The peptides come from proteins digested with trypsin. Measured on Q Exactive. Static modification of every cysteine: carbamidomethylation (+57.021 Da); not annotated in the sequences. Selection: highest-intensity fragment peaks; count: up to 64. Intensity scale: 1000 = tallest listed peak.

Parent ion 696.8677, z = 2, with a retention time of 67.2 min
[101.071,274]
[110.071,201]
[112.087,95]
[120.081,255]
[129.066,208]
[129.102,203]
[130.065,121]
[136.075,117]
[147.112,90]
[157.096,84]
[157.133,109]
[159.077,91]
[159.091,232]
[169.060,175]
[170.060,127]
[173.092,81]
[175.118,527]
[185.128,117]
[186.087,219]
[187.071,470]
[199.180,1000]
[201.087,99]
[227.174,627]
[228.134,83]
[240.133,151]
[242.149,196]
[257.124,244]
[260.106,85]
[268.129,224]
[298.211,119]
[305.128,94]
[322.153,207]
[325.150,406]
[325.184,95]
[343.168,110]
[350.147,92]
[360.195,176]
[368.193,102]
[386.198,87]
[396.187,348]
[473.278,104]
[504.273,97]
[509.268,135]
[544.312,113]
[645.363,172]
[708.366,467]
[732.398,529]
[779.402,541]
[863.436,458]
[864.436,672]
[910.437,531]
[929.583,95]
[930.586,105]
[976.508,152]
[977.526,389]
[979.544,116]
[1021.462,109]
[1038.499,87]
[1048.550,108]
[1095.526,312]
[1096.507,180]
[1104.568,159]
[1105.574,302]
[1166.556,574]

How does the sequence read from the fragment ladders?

Precursor record: m/z 696.8677 | charge 2+ | neutral mass 1391.721 Da.

y ladder, read from the C-terminal end, beginning with water plus a proton (19.018):
y1 175.118: +156.100 = R
y(n) 504.273: +329.155 = an unresolved gap
y(n) 708.366: +204.093 = maybe F + G; order not shown
y(n) 779.402: +71.036 = A
y(n) 910.437: +131.035 = M
y(n) 1038.499: +128.062 = Q
y(n) 1095.526: +57.027 = G
y(n) 1166.556: +71.030 = A
Intact peptide (MH+) less the final y ion: 226.17 = a mass that would fit L/I + L/I

The b-ion series, read from the N-terminus, with a start of 1.007 (one proton):
b2 227.174: +226.167 = a mass that would fit L/I + L/I
b3 298.211: +71.037 = A

Together the steps give [gap 226.167]AGQMA[gap 204.093][gap 329.155]R, with each open stretch written as its mass.

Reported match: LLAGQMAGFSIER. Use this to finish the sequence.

- LL: calculated 226.168, observed 226.167
- GF: calculated 204.090, observed 204.093
- SIE: calculated 329.159, observed 329.155
The peptide's calculated mass is 1391.723 Da.

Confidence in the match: 99%
Interpreted peaks:
| m/z | ion |
|---|---|
| 101.071 | Imm-Q |
| 112.087 | Imm-R-NH3 |
| 120.081 | Imm-F |
| 175.118 | y1 |
| 199.180 | a2 |
| 227.174 | b2 |
| 242.149 | internal LAG |
| 257.124 | internal AGQ |
| 260.106 | internal MAG |
| 298.211 | b3 |
| 504.273 | y4 |
| 708.366 | y6 |
| 779.402 | y7 |
| 910.437 | y8 |
| 1021.462 | y9-NH3 |
| 1038.499 | y9 |
| 1095.526 | y10 |
| 1166.556 | y11 |
Probable co-eluting peptide: EGVGALMSTAIAGGR (2+, m/z 695.36): b2 187.071, y4 360.195, y5 473.278, y7 645.363, y8 732.398, y9 863.436